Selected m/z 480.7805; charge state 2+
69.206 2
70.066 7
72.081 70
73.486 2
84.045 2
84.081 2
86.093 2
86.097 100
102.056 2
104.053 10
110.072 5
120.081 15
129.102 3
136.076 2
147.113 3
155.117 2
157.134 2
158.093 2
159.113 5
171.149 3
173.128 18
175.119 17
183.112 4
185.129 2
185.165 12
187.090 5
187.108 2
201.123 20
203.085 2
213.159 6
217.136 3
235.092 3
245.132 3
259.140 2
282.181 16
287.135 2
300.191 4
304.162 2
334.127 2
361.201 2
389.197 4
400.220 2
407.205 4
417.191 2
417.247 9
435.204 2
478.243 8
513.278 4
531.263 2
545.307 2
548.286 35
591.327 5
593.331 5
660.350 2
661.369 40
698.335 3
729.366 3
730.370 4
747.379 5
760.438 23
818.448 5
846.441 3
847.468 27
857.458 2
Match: LSVIMLER [confident]
PTMs: none
Chemical formula: C42H77N11O12S
Theoretical neutral mass: 959.5474 Da
Species: Paracoccus denitrificans
Neutral mass: 959.546 Da
Explained peaks: 86.097 (L/I immonium) | 72.081 (V immonium) | 661.369 (y5) | 548.286 (y4) | 847.468 (y7) | 760.438 (y6) | 201.123 (b2) | 173.128 (a2) | 175.119 (y1) | 282.181 (b3-H2O) | 185.165 (internal VI-CO) | 104.053 (M immonium) | 417.247 (y3) | 213.159 (internal VI) | 159.113 (internal SV-CO) | 300.191 (b3) | 183.112 (b2-H2O) | 245.132 (internal IM) | 217.136 (internal IM-CO) | 187.108 (internal SV) | 304.162 (y2) | 400.220 (y3-NH3) | 84.045 (E-H2O immonium) | 158.093 (y1-NH3) | 287.135 (y2-NH3) | 531.263 (y4-NH3) | 102.056 (E immonium)
Probable second peptide in the scan: RVEGAFSVIAMTR [z=3] - 407.205 (y3) | 478.243 (y4) | 513.278 (b5) | 591.327 (y5) | 660.350 (b6) | 747.379 (b7) | 846.441 (b8)

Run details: The biological material was derived from Paracoccus denitrificans SD1. The sample: material: cells. The digestion used trypsin. Fragmentation by HCD; spectra measured on Orbitrap Exploris 480.